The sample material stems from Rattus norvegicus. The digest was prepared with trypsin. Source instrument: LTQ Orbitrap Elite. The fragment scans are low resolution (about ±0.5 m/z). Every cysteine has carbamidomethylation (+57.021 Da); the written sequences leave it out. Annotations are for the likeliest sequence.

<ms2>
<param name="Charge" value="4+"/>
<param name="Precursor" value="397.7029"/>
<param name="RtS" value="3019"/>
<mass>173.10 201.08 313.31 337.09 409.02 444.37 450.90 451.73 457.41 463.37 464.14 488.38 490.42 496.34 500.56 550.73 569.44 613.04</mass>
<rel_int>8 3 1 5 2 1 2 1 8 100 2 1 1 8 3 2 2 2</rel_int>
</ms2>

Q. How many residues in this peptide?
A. Number of residues: 13.

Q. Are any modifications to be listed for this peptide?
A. Negative.

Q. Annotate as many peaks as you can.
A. 463.37 (y11^3+), 457.41 (y11-18^3+), 173.10 (a2), 496.34 (y12^3+), 500.56 (y8^2+), 201.08 (b2), 569.44 (y9^2+), 409.02 (y10^3+)

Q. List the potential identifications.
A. TVYSHLFDHVVDR
Assignment confidence: 0.99
Next best: none in contention

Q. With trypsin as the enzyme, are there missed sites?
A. It has none.